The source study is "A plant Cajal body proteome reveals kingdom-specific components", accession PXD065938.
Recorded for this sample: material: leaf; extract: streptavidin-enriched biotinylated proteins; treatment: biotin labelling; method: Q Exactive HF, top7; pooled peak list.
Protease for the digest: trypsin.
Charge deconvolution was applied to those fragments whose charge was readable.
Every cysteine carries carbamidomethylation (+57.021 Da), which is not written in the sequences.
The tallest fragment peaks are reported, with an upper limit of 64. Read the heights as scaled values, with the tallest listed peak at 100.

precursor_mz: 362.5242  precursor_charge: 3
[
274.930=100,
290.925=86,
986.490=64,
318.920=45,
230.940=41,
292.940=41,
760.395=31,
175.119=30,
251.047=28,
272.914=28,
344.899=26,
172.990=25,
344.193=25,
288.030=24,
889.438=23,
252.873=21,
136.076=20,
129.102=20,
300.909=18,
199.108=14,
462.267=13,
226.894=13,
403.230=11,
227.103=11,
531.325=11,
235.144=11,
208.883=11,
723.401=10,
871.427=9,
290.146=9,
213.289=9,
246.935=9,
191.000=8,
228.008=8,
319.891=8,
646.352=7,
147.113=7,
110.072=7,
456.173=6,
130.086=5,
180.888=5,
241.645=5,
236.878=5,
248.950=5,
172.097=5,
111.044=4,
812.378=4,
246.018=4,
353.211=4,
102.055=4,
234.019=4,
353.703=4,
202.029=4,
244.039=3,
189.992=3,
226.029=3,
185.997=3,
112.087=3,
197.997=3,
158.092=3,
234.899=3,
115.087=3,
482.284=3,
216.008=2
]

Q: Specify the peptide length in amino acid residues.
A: Peptide length = 9 residues.

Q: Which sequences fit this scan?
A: VPENDKIDR
Chance of being right: 99%
Other contenders: nothing close

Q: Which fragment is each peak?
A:
- 102.055: imm E
- 112.087: imm R-NH3
- 158.092: y1-NH3
- 175.119: y1
- 290.146: y2
- 403.230: y3
- 456.173: internal-PEND
- 531.325: y4
- 646.352: y5
- 760.395: y6
- 871.427: y7-H2O
- 889.438: y7
- 986.490: y8

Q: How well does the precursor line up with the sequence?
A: Calculation gives m/z 362.5244, hence an error of -0.5 ppm.